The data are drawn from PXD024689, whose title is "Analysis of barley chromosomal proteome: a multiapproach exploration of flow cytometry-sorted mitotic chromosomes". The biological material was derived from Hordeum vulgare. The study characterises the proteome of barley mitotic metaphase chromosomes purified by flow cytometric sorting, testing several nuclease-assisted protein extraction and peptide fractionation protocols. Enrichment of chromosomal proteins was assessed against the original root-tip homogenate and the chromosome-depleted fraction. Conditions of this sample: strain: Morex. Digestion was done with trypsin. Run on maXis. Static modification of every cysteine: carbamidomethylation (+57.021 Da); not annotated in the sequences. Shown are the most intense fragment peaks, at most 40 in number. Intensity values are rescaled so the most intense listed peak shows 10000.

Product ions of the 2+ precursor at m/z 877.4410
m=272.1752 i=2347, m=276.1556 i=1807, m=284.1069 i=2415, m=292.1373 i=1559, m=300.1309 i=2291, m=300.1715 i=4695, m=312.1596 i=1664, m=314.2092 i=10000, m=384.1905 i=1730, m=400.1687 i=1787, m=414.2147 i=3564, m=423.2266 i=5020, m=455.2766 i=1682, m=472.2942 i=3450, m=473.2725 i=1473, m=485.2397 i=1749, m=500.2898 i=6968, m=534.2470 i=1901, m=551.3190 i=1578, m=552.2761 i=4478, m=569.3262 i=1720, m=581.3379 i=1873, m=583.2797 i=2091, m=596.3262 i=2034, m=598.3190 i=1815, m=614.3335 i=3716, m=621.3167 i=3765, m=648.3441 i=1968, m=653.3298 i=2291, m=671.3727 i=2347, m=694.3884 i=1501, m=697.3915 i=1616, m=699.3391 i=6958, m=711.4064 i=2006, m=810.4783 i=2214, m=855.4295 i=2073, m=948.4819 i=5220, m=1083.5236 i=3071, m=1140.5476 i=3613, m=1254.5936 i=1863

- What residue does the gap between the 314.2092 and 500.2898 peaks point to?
  The spacing of 186.0806 matches tryptophan (W), whose residue mass is 186.0793.

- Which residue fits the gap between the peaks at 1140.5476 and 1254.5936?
  The gap amounts to 114.0460; the matching residue is asparagine (N) at residue mass 114.0429.

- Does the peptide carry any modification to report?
  Negative.

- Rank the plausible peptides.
  TVIWNGPMGVFEFEK (0.99)

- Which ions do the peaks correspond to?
  276.1556  y2 +EK
423.2266  y3 +F
699.3391  y5 +FE
855.4295  y7 +GV
1083.5236  y9 +PM
1140.5476  y10 +G
1254.5936  y11 +N
314.2092  b3 +TVI
500.2898  b4 +W
614.3335  b5 +N
596.3262  b5-H2O
472.2942  a4
272.1752  internal IW-CO
300.1715  internal IW
400.1687  internal NGPM
414.2147  internal IWN

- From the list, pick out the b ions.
  b3, b4 and b5.

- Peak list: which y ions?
  y2, y3, y5, y7, y9, y10 and y11.

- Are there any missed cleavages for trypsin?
  No, none.

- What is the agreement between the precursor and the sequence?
  The calculated value is m/z 877.4345, and the resulting error is +7.4 ppm.